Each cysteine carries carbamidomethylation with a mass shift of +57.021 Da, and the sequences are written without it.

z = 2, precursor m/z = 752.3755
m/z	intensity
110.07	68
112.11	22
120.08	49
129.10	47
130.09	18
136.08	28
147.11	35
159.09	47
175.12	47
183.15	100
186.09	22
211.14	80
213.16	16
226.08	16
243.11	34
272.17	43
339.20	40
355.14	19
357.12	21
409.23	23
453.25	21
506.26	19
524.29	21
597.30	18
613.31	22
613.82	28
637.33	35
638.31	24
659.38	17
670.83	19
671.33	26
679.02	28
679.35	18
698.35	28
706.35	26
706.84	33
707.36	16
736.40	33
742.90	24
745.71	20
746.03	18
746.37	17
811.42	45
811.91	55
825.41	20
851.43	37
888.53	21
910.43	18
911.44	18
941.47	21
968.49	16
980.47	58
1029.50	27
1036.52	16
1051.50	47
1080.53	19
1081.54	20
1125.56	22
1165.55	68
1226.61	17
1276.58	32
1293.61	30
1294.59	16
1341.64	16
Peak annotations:
ion	m/z
y1 +R	175.12
y5	637.33
y6 +V	736.40
y7 +D	851.43
y8 +E	980.47
y9 +A	1051.50
y10 +N	1165.55
y11 +Q	1293.61
b2 +[+26.0157]-LA	211.14
b3 +Q	339.20
b4 +N	453.25
b5 +A	524.29
y11-NH3	1276.58
y11-H2O++	638.31
a1	112.11
a2	183.15
Imm-Y	136.08
Peptide matches:
  [+26.0157]-LAQNAEDVYEAVR [fairly high]
Mods: an acetaldehyde adduct on the N-terminus; Mass error: -0.0 ppm; Matched intensity: 38%; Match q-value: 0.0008; Source protein: Serine protease HTRA2, mitochondrial (Htra2, Q9JIY5); Protein positions: 420-432

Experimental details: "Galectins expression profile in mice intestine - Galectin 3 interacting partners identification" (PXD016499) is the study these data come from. This sample is of Mus musculus origin. Recorded for this sample: strain: C57BL/6; material: jejunum enterocytes. The digest was prepared with trypsin. Spectra were acquired by HCD fragmentation.